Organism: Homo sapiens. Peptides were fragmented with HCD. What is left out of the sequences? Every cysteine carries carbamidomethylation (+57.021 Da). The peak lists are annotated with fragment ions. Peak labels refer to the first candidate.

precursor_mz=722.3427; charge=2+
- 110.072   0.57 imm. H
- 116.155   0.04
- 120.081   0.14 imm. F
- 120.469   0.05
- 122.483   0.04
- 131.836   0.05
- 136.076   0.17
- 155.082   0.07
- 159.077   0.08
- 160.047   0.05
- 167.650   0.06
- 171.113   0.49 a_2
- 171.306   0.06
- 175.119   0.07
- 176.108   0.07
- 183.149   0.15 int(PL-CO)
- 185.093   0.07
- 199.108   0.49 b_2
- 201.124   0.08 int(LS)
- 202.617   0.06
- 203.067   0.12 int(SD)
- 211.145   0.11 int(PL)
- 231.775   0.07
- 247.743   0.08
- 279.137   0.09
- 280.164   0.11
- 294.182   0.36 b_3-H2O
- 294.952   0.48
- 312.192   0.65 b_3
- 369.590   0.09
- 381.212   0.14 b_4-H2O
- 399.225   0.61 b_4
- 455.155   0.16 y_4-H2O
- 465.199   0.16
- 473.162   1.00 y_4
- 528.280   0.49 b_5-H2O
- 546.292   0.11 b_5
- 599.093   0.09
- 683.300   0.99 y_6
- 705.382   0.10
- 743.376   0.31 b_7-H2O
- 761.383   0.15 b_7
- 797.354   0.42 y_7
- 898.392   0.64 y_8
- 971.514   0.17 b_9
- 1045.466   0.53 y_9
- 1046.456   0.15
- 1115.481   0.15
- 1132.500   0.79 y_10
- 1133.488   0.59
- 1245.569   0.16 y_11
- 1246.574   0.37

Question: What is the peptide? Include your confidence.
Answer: TPLSFTNPLHSDD 99%

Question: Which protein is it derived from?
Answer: Tyrosine-protein phosphatase non-receptor type 12 (PTPN12, Q05209), residues 593 to 605.